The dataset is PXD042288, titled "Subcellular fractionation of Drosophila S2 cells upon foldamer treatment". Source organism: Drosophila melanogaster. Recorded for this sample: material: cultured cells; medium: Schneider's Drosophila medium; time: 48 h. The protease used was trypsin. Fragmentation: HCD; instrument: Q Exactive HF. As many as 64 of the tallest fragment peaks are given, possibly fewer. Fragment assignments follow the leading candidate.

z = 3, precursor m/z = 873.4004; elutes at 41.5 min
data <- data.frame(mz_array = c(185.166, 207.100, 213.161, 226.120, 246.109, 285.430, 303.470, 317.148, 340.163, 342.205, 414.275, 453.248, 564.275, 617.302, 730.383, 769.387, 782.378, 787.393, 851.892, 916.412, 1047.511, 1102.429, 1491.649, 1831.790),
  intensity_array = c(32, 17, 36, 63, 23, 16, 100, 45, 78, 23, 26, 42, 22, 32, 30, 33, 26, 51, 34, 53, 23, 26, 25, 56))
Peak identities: {"y(2)": 207.10, "y(8)": 787.39, "b(2)": 213.16, "b(3)": 342.21, "b(5)": 617.30, "b(6)": 730.38, "b(15)++": 851.89, "b(16)": 1831.79, "b(16)++": 916.41, "y(3)-H2O": 246.11, "y(4)-H2O": 317.15, "y(8)-H2O": 769.39, "b(10)-NH3++": 564.28, "a(2)": 185.17, "int. PQ": 226.12, "int. PQN": 340.16, "int. PQNL": 453.25}
Candidate: LVEM[Oxidation]QINGKDDNEAEEPQNLAGTS 0.90
Modifications: oxidation on M4
Molecular formula: C106H172N30O45S
Calculated monoisotopic mass: 2617.1814 Da
Precursor error: -0.8 ppm
Explained intensity: 74%
Cleavages seen: 7 of 23